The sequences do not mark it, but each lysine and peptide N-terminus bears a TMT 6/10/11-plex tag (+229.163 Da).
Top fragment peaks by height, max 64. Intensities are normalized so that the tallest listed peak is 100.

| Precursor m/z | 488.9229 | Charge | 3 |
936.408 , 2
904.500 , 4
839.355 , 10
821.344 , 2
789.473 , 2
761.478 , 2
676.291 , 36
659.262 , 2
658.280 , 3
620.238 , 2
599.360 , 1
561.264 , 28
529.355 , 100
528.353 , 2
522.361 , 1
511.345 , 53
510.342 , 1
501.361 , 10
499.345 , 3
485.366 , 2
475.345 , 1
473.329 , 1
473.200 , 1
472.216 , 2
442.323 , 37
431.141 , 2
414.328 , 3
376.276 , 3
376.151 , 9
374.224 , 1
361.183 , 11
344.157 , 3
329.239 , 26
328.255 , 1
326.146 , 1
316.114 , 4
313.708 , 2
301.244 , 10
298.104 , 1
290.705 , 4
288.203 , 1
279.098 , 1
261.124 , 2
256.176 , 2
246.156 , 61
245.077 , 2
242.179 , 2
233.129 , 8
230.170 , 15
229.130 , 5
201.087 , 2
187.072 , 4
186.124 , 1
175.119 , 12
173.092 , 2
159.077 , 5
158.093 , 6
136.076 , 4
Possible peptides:
1. VLSPYDAEDAR (confidence 0.99)
PTMs: only the fixed ones | Formula: C61[13C]4H102N15[15N]O22 | Calculated monoisotopic mass: 1463.7459 Da | Error: +0.7 ppm | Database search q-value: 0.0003 | Source protein: Pyruvate dehydrogenase E1 component subunit beta, mitochondrial (Pdhb, Q7K5K3) | Neutral mass: 1463.747 Da | Stretches of unproven order: A7-E8
Interpreted peaks:
936.408 , 2 "y8"
904.500 , 4 "b6"
839.355 , 10 "y7"
821.344 , 2 "y7-H2O"
789.473 , 2 "b5"
761.478 , 2 "a5"
676.291 , 36 "y6"
659.262 , 2 "y6-NH3"
658.280 , 3 "y6-H2O"
620.238 , 2 "n/a"
599.360 , 1 "n/a"
561.264 , 28 "y5"
529.355 , 100 "b3"
528.353 , 2 "n/a"
522.361 , 1 "n/a"
511.345 , 53 "b3-H2O"
510.342 , 1 "n/a"
501.361 , 10 "a3"
499.345 , 3 "n/a"
485.366 , 2 "n/a"
475.345 , 1 "n/a"
473.329 , 1 "n/a"
473.200 , 1 "y4-NH3"
472.216 , 2 "y4-H2O"
442.323 , 37 "b2"
431.141 , 2 "internal DAED"
414.328 , 3 "a2"
376.276 , 3 "n/a"
376.151 , 9 "internal PYD"
374.224 , 1 "n/a"
361.183 , 11 "y3"
344.157 , 3 "y3-NH3"
329.239 , 26 "b1"
328.255 , 1 "n/a"
326.146 , 1 "n/a"
316.114 , 4 "internal DAE"
313.708 , 2 "n/a"
301.244 , 10 "a1"
298.104 , 1 "internal DAE-H2O"
290.705 , 4 "n/a"
288.203 , 1 "n/a"
279.098 , 1 "internal YD"
261.124 , 2 "internal PY"
256.176 , 2 "n/a"
246.156 , 61 "y2"
245.077 , 2 "internal ED"
242.179 , 2 "n/a"
233.129 , 8 "internal PY-CO"
230.170 , 15 "intact tag"
229.130 , 5 "y2-NH3"
201.087 , 2 "internal AE"
187.072 , 4 "internal DA"
186.124 , 1 "n/a"
175.119 , 12 "y1"
173.092 , 2 "internal AE-CO"
159.077 , 5 "internal DA-CO"
158.093 , 6 "y1-NH3"
136.076 , 4 "immonium Y"

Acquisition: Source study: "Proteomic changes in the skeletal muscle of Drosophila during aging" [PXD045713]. organism=Drosophila melanogaster. Conditions of this sample: run type: fraction series; strain: w1118; material: thorax (skeletal muscle), male; mixed conditions: age 1 week and 8 weeks; fraction: 13. Digest: trypsin. Measured on Orbitrap Fusion (HCD).